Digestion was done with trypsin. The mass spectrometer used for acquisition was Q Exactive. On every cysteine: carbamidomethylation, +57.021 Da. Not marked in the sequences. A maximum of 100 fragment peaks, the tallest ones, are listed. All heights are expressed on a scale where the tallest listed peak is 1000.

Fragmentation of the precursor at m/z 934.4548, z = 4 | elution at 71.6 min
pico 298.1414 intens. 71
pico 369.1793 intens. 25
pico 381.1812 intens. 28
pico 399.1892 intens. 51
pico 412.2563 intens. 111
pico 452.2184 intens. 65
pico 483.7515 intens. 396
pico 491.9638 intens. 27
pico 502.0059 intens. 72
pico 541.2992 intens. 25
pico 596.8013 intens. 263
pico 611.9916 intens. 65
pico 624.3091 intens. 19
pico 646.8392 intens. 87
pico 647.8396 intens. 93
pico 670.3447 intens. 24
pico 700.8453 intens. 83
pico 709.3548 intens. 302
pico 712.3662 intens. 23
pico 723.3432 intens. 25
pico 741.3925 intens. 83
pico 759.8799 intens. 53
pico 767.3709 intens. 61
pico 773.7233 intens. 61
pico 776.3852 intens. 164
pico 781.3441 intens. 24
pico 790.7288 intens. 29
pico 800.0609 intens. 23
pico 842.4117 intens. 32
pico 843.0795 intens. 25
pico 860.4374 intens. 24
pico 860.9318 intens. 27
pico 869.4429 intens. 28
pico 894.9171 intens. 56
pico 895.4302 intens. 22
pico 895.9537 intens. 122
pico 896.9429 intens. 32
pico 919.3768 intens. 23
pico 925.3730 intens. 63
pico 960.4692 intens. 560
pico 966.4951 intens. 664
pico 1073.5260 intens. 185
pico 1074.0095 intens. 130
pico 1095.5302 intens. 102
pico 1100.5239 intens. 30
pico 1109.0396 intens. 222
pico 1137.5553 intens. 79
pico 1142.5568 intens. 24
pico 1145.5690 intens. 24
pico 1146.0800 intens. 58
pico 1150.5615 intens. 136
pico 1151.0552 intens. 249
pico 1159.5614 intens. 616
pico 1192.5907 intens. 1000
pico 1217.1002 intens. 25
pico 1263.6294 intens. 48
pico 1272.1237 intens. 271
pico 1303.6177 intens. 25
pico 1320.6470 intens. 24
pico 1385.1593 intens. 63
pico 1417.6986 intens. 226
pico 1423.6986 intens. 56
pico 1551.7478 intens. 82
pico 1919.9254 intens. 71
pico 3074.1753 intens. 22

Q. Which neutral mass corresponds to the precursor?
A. M = (m/z − 1.00728) × 4 = 3733.790 Da.

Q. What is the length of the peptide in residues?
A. 34 residues long.

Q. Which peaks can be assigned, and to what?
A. 298.1414: int. EPA; 369.1793: int. EPAA; 399.1892: int. PEAT; 412.2563: y4+; 452.2184: int. PQPE; 483.7515: y9++; 541.2992: y5+; 596.8013: y11++; 647.8396: b11++; 670.3447: y6+; 700.8453: y13-NH3++; 709.3548: y13++; 712.3662: b12++; 741.3925: y7+; 759.8799: y14++; 767.3709: b13-H2O++; 776.3852: b13++; 860.4374: b15++; 860.9318: b15++ M+1; 869.4429: y8+; 895.9537: b16++; 960.4692: b17++; 966.4951: y9+; 1073.5260: b19++; 1095.5302: y10+; 1100.5239: b20-NH3++; 1109.0396: b20++; 1150.5615: b21-H2O++; 1151.0552: b21-NH3++; 1159.5614: b21++; 1192.5907: y11+; 1272.1237: b23++; 1303.6177: y12-NH3+; 1320.6470: y12+; 1385.1593: b25++; 1417.6986: y13+; 1423.6986: b12+; 1551.7478: b13+; 1919.9254: b17+

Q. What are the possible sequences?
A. KREPAAEQQQQEQPAAEPEATPQPEPQAEEPAPK - 0.99

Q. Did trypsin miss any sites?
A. 2, namely after K1 and R2.

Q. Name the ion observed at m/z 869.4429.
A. The ion at m/z 869.4429 is y8+, corresponding to the last 8 residues (QAEEPAPK), charge 1+.